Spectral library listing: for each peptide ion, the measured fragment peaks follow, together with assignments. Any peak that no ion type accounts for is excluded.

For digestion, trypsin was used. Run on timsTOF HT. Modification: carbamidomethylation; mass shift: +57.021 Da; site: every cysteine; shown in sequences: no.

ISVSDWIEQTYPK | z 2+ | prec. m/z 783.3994
[
1) Mz=1565.786; int=9999; label=precursor
2) Mz=765.377; int=7035; label=y6
3) Mz=878.459; int=4694; label=y7
4) Mz=1266.596; int=2915; label=y10
5) Mz=1179.568; int=2873; label=y9
6) Mz=636.334; int=2746; label=y5
7) Mz=1064.541; int=2553; label=y8
8) Mz=1452.699; int=2453; label=y12
9) Mz=670.320; int=1634; label=b6-18
10) Mz=502.250; int=1582; label=b5
11) Mz=244.166; int=1576; label=y2
12) Mz=688.329; int=1477; label=b6
13) Mz=282.181; int=1351; label=b3-18
14) Mz=774.394; int=1339; label=precursor-18^2
15) Mz=407.232; int=1329; label=y3
16) Mz=387.221; int=1212; label=b4
17) Mz=508.275; int=1190; label=y4
18) Mz=801.413; int=767; label=b7
19) Mz=683.338; int=734; label=y11^2
20) Mz=633.807; int=537; label=y10^2
21) Mz=717.848; int=480; label=y12-18^2
22) Mz=274.137; int=416; label=int SVS
23) Mz=502.229; int=380; label=int SDWI
24) Mz=1159.553; int=352; label=b10
25) Mz=389.142; int=328; label=int SDW
26) Mz=930.449; int=324; label=b8
27) Mz=1305.611; int=323; label=b11-17
]
Confidence: high, 99%